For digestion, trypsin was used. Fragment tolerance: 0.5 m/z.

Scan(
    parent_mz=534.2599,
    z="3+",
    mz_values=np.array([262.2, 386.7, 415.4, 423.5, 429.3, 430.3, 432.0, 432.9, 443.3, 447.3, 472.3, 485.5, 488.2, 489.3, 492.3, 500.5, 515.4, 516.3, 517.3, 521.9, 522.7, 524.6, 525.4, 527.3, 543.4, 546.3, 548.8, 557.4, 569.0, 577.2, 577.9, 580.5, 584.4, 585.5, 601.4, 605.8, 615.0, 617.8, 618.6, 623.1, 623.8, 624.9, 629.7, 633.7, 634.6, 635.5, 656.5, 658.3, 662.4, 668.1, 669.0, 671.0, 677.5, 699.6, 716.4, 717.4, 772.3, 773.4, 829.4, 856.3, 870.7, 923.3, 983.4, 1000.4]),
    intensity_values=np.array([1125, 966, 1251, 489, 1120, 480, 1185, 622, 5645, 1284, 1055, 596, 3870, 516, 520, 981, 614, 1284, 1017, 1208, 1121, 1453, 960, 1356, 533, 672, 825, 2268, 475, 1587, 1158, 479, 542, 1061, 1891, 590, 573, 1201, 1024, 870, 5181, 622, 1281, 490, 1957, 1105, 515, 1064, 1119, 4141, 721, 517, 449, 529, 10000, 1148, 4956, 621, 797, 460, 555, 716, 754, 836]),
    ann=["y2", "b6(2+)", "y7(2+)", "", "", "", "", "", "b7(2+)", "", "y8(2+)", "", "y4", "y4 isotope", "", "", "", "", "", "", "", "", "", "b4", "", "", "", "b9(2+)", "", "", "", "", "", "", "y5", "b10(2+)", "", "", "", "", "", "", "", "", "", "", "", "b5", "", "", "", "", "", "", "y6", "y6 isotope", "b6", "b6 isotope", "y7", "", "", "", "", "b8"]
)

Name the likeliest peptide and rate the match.
HFLEMNIDLPEDK
Estimated confidence: almost certain, 99%
Runners-up: none

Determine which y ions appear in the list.
y2, y4, y5, y6, y7 and y8.

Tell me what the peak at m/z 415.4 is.
Peak at m/z 415.4, assigned y7(2+): the last 7 residues (IDLPEDK), charge 2+.